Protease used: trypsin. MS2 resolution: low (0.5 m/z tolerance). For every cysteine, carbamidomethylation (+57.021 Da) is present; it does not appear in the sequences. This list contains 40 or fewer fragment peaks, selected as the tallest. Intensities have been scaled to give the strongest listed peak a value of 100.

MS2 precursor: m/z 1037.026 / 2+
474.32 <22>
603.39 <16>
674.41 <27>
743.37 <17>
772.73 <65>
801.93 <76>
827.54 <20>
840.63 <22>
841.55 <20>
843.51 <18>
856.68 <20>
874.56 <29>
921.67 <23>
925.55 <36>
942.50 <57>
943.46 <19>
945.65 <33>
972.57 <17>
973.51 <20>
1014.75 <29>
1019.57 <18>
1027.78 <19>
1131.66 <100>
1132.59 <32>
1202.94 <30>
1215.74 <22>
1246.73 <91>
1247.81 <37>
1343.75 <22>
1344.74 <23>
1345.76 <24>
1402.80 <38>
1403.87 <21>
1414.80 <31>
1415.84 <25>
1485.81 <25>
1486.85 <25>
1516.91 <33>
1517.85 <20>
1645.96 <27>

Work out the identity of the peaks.
474.32 y4+, 603.39 y5+, 674.41 y6+, 874.56 y8+, 945.65 y9+, 1131.66 y11+, 1246.73 y12+, 1345.76 y13+, 1402.80 y14+, 1516.91 y15+, 1645.96 y16+, 827.54 b8+, 942.50 b9+, 921.67 b18++, 925.55 b9-NH3+, 943.46 b9+ 13C, 1132.59 y11+ 13C, 1247.81 y12+ 13C, 1403.87 y14+ 13C, 1517.85 y15+ 13C

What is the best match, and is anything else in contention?
KVAEENGVDVSASIAELEGR, 0.99

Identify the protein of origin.
acetyl-CoA carboxytransferase (CHLRE_12g519100v5, A8J646), residues 91 to 110.

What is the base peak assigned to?
It is y11+ at m/z 1131.66: the last 11 residues (VSASIAELEGR), charge 1+.

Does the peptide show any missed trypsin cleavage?
After K1; 1 in total.

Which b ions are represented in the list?
b8, b9 and b18.